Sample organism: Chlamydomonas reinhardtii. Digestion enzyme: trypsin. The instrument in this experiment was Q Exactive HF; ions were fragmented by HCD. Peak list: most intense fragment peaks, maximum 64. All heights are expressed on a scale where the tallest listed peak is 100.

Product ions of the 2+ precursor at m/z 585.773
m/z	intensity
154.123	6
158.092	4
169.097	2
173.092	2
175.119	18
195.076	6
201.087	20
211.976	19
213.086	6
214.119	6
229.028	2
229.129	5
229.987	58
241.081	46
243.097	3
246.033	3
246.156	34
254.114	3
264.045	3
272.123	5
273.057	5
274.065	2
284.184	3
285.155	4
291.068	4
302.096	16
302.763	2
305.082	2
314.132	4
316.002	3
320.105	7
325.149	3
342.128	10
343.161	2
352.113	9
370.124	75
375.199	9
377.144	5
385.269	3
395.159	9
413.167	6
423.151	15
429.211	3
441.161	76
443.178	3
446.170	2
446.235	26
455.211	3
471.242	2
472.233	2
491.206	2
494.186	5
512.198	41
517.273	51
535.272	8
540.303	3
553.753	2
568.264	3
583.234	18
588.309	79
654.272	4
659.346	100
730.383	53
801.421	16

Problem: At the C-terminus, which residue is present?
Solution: Arginine [R].

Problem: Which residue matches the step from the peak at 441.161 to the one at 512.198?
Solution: The gap equals 71.037 and corresponds to alanine (A), which has a residue mass of 71.037.

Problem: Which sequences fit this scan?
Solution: [Gln->pyro-Glu]-QEEAAAAAAEAR 99%

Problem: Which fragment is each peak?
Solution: 175.119 y1; 246.156 y2; 375.199 y3; 446.235 y4; 517.273 y5; 588.309 y6; 659.346 y7; 730.383 y8; 801.421 y9; 241.081 b2; 370.124 b3; 441.161 b4; 512.198 b5; 583.234 b6; 654.272 b7; 158.092 y1-NH3; 229.129 y2-NH3; 429.211 y4-NH3; 352.113 b3-H2O; 423.151 b4-H2O; 494.186 b5-H2O; 213.086 a2; 342.128 a3; 413.167 a4; 173.092 internal EA-CO; 201.087 internal EA; 214.119 internal AAA; 254.114 internal EAA-H2O; 272.123 internal EAA; 285.155 internal AAAA; 343.161 internal EAAA

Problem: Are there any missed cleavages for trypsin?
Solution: The peptide contains none.

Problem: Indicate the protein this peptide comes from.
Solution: PH domain-containing protein (CHLRE_09g387550v5, A0A2K3DDQ7), residues 122 to 133.

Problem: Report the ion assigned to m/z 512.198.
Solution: The m/z 512.198 peak is b5, meaning the first 5 residues (QEEAA), charge 1+.

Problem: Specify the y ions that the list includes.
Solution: y1, y2, y3, y4, y5, y6, y7, y8 and y9.